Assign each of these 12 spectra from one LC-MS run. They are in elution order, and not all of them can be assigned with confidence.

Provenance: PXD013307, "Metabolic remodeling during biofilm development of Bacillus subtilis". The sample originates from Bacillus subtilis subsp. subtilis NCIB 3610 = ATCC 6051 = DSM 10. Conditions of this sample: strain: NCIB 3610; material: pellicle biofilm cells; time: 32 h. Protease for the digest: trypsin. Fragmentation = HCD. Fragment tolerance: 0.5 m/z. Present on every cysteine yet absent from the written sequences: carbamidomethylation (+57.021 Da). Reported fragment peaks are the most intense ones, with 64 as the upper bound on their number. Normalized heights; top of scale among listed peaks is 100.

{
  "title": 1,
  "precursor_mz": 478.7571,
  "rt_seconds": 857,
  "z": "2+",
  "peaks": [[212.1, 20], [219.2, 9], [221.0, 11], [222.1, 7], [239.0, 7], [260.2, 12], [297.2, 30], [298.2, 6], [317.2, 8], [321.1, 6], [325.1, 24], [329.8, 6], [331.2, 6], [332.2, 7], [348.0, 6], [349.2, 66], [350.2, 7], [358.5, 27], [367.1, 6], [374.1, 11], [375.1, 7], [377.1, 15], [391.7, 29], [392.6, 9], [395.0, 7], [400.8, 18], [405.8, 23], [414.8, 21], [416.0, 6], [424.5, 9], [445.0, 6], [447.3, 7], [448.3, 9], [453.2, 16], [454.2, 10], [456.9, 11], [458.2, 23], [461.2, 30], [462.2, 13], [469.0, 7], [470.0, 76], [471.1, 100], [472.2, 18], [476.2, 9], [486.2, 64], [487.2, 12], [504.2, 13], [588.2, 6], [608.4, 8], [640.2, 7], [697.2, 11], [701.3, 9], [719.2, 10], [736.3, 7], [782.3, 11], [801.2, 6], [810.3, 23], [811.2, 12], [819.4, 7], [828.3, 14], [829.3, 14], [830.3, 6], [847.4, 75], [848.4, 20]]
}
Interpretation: no reliable match
Measured neutral mass: 955.500 Da

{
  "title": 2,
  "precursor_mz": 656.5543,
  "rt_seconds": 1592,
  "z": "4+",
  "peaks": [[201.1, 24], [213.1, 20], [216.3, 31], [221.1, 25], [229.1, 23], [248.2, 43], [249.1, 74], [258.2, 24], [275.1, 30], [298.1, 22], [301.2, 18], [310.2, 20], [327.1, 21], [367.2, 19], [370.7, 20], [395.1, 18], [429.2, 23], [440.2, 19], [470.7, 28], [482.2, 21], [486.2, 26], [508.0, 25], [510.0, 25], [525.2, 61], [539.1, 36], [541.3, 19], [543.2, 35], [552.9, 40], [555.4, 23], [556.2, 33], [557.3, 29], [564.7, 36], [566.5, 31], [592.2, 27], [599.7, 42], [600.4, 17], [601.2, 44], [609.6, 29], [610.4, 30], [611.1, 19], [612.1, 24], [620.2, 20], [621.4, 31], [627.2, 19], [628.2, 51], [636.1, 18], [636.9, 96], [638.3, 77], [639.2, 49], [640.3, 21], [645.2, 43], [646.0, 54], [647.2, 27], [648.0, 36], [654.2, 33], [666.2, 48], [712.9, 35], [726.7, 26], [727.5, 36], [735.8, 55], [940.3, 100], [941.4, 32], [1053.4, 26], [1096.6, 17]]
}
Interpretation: QHWNATHNCSAYVIGENDHIQK picked at isotope +1 (highly likely)
Bonds covered: 6 of 21; Measured neutral mass: 2622.188 Da (M+1 peak)
Fragment annotation:
y2+: 275.1
y8++: 470.7
y4+: 525.2
b5-NH3+: 620.2
b11++: 654.2
b12-H2O++: 726.7
b12++: 735.8
y8+: 940.3
y8+ M+1: 941.4
y9+: 1053.4

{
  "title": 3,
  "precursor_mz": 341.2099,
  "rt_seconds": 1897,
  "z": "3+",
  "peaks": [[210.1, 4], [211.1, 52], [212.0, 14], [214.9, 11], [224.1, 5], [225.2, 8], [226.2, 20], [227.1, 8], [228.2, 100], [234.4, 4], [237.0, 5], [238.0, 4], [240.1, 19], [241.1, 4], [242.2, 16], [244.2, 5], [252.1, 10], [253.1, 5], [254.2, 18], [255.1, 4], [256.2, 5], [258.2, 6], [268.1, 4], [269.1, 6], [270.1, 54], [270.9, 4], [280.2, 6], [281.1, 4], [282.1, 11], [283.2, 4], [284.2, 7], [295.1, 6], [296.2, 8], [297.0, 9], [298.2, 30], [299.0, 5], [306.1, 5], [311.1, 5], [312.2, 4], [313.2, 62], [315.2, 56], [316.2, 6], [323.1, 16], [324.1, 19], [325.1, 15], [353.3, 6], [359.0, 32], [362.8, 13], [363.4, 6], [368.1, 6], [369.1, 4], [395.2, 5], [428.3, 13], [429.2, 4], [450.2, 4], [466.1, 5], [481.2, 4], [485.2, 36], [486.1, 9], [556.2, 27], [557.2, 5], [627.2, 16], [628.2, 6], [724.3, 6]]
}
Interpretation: none found
Measured neutral mass: 1020.608 Da

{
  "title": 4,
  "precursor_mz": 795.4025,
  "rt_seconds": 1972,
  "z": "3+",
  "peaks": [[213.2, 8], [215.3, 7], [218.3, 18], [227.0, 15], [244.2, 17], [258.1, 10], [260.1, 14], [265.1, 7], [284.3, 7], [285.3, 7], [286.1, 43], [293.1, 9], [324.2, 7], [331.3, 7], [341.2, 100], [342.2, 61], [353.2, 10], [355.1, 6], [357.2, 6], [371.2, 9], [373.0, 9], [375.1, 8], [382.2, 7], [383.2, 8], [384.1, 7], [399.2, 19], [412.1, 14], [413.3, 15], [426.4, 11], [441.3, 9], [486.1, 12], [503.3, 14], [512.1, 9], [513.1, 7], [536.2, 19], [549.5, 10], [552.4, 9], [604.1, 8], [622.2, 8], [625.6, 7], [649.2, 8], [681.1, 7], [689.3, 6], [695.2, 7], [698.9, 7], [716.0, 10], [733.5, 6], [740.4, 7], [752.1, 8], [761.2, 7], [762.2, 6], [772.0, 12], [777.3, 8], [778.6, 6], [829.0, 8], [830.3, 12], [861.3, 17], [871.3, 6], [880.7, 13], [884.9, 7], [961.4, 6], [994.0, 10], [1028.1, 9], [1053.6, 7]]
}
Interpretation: ADVILLTHGHN[+0.9840]DHVGDTEQIAK (more likely than not)
Measured neutral mass: 2383.186 Da
Fragment annotation:
y2+: 218.3
a3+: 258.1
b3+: 286.1
y3+: 331.3
a4+: 371.2
b4+: 399.2
y4-H2O+: 441.3
y10++: 549.5
y6+: 689.3
y21+++: 772.0
y15++: 830.3
y8+: 861.3
y16++: 880.7
y18++: 994.0

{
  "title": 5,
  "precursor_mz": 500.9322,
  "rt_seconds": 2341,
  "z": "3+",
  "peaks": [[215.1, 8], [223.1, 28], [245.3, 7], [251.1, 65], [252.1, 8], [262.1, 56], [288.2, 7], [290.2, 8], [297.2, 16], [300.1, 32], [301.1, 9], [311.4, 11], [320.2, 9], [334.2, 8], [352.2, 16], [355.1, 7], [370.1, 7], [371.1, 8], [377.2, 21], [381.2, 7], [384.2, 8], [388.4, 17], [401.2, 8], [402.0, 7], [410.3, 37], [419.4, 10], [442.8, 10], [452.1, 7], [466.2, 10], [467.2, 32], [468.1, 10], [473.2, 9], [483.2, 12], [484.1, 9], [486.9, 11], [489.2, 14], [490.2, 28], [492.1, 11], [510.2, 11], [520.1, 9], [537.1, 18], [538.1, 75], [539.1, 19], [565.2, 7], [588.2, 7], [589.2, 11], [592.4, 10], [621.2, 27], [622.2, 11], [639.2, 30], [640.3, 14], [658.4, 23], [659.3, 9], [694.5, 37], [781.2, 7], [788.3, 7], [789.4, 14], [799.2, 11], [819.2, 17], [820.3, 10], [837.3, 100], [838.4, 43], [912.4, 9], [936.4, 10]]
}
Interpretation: LADQHFSLVIN[+0.9840]SR (almost certain)
Bonds covered: 9 of 12; Measured neutral mass: 1499.775 Da
Fragment annotation:
y2+: 262.1
b3+: 300.1
y6++: 352.2
y3+: 377.2
y4+: 490.2
b5+: 565.2
y5+: 589.2
y12++: 694.5
b7-H2O+: 781.2
y7+: 789.4
b8+: 912.4

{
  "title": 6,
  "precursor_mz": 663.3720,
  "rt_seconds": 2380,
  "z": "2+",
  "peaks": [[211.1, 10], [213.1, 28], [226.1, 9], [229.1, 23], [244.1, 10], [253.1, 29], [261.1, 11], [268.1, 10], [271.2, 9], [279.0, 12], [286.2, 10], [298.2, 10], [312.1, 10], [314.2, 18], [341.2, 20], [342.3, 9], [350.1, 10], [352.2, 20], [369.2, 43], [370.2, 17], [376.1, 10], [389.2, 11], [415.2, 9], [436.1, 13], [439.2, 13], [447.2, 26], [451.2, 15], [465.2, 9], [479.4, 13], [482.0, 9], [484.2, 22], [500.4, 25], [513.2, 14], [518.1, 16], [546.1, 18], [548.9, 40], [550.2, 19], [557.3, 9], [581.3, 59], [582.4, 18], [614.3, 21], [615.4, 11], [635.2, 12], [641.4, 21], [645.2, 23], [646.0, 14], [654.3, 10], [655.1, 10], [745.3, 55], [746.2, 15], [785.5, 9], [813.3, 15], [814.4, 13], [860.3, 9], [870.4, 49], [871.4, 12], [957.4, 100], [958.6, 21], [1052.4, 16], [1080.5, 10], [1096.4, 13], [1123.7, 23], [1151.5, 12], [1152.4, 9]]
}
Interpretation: VLRPDMTGPIAR (almost certain)
Bonds covered: 9 of 11; Measured neutral mass: 1324.729 Da; Cleavage: one end was not made by the enzyme
Fragment annotation:
b2+: 213.1
y2-NH3+: 229.1
a3+: 341.2
b3-NH3+: 352.2
b3+: 369.2
y4-NH3+: 439.2
y9++: 479.4
y5+: 513.2
y10++: 557.3
b5+: 581.3
b5+ M+1: 582.4
y6+: 614.3
y6+ M+1: 615.4
precursor-H2O++: 654.3
y7+: 745.3
y7+ M+1: 746.2
b7+: 813.3
y8+: 860.3
b8+: 870.4
b8+ M+1: 871.4
y9+: 957.4
y9+ M+1: 958.6
b10+: 1080.5
b11+: 1151.5
b11+ M+1: 1152.4

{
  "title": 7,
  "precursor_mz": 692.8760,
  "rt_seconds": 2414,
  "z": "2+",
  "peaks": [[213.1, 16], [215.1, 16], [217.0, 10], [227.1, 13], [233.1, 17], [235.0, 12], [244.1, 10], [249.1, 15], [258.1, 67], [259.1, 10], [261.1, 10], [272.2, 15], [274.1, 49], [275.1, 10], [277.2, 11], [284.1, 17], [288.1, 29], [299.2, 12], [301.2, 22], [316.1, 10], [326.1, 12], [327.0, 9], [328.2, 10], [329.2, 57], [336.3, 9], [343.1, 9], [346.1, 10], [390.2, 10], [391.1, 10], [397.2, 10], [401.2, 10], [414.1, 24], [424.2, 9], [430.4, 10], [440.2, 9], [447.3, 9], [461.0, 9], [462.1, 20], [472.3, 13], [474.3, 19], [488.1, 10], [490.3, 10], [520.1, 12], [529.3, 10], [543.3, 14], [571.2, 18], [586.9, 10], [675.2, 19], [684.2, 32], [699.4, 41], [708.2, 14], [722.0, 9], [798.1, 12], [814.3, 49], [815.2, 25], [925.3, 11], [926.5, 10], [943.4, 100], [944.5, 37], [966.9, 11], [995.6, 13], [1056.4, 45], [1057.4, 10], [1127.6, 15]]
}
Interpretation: GEAAIEN[+0.9840]GQLILR (almost certain)
Bonds covered: 7 of 12; Measured neutral mass: 1383.737 Da
Fragment annotation:
b3+: 258.1
y2+: 288.1
b4+: 329.2
y3+: 401.2
a5+: 414.1
b5-H2O+: 424.2
y8++: 472.3
b6+: 571.2
precursor-H2O++: 684.2
y6+: 699.4
y7+: 814.3
y7+ M+1: 815.2
y8+: 943.4
y8+ M+1: 944.5
y9+: 1056.4
y9+ M+1: 1057.4
y10+: 1127.6

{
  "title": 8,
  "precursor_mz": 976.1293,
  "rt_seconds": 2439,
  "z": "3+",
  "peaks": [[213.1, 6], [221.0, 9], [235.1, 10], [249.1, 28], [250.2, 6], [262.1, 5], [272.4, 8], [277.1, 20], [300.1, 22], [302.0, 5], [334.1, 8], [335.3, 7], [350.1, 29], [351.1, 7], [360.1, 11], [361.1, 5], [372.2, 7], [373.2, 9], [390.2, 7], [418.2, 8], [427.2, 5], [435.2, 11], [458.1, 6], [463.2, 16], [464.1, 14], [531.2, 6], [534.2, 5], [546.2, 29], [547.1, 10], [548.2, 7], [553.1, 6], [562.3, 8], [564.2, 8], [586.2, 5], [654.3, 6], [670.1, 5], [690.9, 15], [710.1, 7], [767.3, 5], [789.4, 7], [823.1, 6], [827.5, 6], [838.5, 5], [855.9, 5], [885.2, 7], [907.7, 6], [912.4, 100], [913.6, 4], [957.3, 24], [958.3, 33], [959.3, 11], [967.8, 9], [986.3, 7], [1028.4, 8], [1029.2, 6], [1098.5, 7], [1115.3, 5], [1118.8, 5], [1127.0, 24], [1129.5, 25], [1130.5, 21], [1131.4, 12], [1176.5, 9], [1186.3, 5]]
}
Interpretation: IYGEIVGYGSTGDAYHITAPAQDGEGGAR picked at isotope +1 (less likely) or IYGEIVGYGSTGDAYHITAPAQ[+0.9840]DGEGGAR (less likely)
Measured neutral mass: 2925.366 Da (M+1 peak)
Fragment annotation, taking the likeliest candidate:
a2+: 249.1
b2+: 277.1
b3+: 334.1
y4+: 360.1
a4+: 435.2
b4+: 463.2
y6+: 546.2
y6+ M+1: 547.1
y8+: 789.4
y17-H2O++: 855.9
y10+: 957.3
y11+: 1028.4
y11+ M+1: 1029.2
y12+: 1129.5
y12+ M+1: 1130.5

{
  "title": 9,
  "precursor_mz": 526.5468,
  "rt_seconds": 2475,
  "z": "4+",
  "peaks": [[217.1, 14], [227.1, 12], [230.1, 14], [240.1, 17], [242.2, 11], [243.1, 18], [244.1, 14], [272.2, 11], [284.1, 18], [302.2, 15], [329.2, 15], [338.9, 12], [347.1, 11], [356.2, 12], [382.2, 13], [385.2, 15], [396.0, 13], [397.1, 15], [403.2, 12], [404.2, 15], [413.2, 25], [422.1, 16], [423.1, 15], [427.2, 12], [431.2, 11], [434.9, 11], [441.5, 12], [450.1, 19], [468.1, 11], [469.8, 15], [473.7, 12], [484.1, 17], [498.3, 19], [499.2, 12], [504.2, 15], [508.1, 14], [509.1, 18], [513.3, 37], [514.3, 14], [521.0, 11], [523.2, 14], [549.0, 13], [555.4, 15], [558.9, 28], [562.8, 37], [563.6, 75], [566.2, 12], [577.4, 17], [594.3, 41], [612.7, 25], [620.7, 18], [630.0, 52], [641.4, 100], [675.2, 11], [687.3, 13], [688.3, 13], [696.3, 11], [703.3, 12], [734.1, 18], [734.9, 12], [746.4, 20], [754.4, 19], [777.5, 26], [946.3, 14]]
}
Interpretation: GGDGYVSGEGVGTVLLKPLRK picked at isotope +1 (almost certain)
Bonds covered: 9 of 20; Measured neutral mass: 2102.158 Da (M+1 peak)
Fragment annotation:
b3+: 230.1
b5+: 450.1
y4+: 513.3
y4+ M+1: 514.3
y10++: 562.8
y11++: 612.7
y5+: 641.4
b8-H2O+ or b15++: 675.2
y14++: 734.1
y6+: 754.4
y15++: 777.5

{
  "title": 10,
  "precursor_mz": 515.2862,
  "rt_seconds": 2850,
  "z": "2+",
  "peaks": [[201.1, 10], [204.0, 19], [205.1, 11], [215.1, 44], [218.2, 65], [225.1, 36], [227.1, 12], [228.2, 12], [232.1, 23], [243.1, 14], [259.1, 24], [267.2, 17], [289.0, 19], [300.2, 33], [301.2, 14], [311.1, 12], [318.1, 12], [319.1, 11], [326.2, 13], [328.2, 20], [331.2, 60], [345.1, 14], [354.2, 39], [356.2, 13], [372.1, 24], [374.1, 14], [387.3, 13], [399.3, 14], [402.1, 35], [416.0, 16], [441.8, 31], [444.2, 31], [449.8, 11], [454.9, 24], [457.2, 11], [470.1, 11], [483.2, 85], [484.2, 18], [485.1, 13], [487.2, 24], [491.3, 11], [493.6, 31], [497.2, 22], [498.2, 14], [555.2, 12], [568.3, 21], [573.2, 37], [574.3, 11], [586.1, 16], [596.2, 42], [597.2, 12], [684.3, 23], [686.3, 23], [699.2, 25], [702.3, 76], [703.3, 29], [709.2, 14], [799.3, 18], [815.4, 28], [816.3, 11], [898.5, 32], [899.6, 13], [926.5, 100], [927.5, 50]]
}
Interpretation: MT[-18.0106]LEEILAK (highly likely)
Bonds covered: 7 of 8; Measured neutral mass: 1028.558 Da
Fragment annotation:
b2+: 215.1
y2+: 218.2
a3+: 300.2
b3+: 328.2
y3+: 331.2
y4+: 444.2
y8++: 449.8
b4+: 457.2
y5+: 573.2
y5+ M+1: 574.3
b5+: 586.1
y6-H2O+: 684.3
b6+: 699.2
y6+: 702.3
y6+ M+1: 703.3
y7+: 815.4
y7+ M+1: 816.3
y8+: 898.5
y8+ M+1: 899.6

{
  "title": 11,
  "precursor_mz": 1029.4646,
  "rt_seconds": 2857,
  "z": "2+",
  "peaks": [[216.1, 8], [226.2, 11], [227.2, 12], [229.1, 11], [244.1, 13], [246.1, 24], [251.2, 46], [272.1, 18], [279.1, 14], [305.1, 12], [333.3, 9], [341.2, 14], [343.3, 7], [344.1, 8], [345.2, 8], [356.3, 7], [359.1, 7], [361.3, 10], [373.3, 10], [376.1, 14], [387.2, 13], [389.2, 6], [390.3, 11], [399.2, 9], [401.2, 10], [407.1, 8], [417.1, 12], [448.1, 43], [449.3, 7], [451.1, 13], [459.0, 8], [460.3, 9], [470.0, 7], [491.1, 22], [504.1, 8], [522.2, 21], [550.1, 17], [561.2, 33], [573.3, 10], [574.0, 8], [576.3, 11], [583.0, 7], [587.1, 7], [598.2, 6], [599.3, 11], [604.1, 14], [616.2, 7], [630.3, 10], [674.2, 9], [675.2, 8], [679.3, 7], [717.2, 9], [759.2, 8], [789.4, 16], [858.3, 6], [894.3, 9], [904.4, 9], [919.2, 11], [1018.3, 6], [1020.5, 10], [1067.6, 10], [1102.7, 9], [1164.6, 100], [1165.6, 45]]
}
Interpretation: DYN[+0.9840]GVENTPYDDIISDVK (almost certain)
Bonds covered: 12 of 17; Measured neutral mass: 2056.915 Da
Fragment annotation:
y2-NH3+: 229.1
y2+: 246.1
a2+: 251.2
b2+: 279.1
y3-H2O+: 343.3
y3-NH3+: 344.1
y3+: 361.3
b3-H2O+: 376.1
y4+: 448.1
y4+ M+1: 449.3
b4+: 451.1
a5+: 522.2
b5+: 550.1
y5+: 561.2
y10++: 583.0
b6+: 679.3
y7+: 789.4
b8+: 894.3
y8+: 904.4
precursor-H2O++: 1020.5
y9+: 1067.6
y10+: 1164.6
y10+ M+1: 1165.6

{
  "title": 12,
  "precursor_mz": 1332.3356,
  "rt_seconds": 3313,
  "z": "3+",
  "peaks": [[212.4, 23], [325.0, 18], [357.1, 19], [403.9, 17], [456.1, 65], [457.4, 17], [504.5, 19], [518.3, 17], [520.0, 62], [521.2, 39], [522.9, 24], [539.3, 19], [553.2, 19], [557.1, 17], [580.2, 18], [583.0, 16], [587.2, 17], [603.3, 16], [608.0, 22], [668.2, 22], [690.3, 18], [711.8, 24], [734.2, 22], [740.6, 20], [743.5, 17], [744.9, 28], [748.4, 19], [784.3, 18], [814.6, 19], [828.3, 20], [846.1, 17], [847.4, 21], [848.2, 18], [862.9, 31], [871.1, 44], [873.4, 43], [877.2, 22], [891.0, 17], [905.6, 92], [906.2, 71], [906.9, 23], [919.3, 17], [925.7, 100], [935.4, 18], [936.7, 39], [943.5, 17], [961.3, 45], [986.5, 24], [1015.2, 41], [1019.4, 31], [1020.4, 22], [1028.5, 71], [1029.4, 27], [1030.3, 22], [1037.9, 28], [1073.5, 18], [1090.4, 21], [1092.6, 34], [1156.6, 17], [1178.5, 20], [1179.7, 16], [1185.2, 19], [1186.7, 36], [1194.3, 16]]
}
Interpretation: VNEHQHTPEIEQALNEWQPGLGPITFSAHLVPM[+15.9949]TR picked at isotope +2 (more likely than not)
Measured neutral mass: 3993.985 Da (M+2 peak)
Fragment annotation:
y4+: 520.0
y13++: 743.5
b7-H2O+ or y15++: 828.3
b15++: 871.1
y17++: 905.6
b16++: 935.4
b8+: 943.5
b17++: 1028.5
b18++: 1092.6
y10-H2O+: 1156.6